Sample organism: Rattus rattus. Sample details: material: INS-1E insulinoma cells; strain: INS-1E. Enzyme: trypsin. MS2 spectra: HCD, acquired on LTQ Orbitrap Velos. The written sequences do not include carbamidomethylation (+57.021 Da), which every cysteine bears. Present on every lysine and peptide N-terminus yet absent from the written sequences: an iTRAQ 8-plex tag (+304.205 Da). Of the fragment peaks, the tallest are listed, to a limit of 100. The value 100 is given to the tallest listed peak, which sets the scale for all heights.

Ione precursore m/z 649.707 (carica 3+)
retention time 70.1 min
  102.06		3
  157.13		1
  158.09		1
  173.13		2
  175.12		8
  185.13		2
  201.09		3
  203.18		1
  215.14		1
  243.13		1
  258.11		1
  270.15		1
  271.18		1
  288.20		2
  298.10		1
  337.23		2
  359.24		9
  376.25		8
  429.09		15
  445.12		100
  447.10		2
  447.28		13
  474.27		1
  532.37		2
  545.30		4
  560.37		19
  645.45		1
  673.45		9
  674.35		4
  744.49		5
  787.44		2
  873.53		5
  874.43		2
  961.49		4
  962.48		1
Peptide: AALLAELSSLEADALR (confident, 99%)
Theoretical neutral mass: 1946.0991 Da; Backbone bonds with an ion: 14 of 15; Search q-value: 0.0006; Order taken from the database: none
Identified fragments: 560.37 (b3+); 447.28 (b2+); 673.45 (b4+); 359.24 (y3+); 175.12 (y1+); 376.25 (b1+); 744.49 (b5+); 873.53 (b6+); 961.49 (y9+); 545.30 (y5+); 674.35 (y6+); 201.09 (int AE); 102.06 (Imm-E); 532.37 (a3+); 787.44 (y7+); 185.13 (int AL); 288.20 (y2+); 962.48 (y9+ iso1); 258.11 (int ADA); 474.27 (y4+); 243.13 (int EL); 271.18 (y2-NH3+); 157.13 (int AL-CO); 645.45 (a4+); 215.14 (int EL-CO); 158.09 (y1-NH3+)